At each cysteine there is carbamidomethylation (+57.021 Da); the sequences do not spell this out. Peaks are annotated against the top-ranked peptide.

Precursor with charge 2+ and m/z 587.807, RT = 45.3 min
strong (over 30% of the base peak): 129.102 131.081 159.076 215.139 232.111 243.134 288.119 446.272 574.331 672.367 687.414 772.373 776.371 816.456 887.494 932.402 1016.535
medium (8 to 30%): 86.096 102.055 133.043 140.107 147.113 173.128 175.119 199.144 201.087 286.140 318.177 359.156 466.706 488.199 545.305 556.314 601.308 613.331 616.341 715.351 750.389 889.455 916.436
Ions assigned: 175.119 (y(1)), 446.272 (y(3)), 574.331 (y(4)), 687.414 (y(5)), 816.456 (y(6)), 887.494 (y(7)), 1016.535 (y(8)), 159.076 (b(2)), 288.119 (b(3)), 359.156 (b(4)), 488.199 (b(5)), 556.314 (y(4)-H2O), 131.081 (a(2)), 201.087 (internal-AE), 215.139 (internal-EL-CO), 243.134 (internal-EL), 86.096 (Imm-L/I), 102.055 (Imm-E)
Peptide call: SAEAELQSK[Propionyl]R
Estimated confidence: strong
Next best: n/a
Mods: propionylation on K9
Formula: C48H83N15O19
Matched intensity: 60%
Backbone bonds with an ion: 7 of 9
Source protein: Plectin (PLEC, Q15149)
Precursor neutral mass: 1173.599 Da
Residues the ladder does not order: S1-A2, S8-K9

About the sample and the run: Species listed for the study: Escherichia coli and Homo sapiens. Experimental condition: strain: A549; material: cells; treatment: 4% formaldehyde fixation; dose: 1 mM labeling reagent; time: 30 min labeling; medium: Ham's F-12K with 10% FBS. Digestion of the proteins employed trypsin. Instrument and fragmentation method: Orbitrap Eclipse, HCD.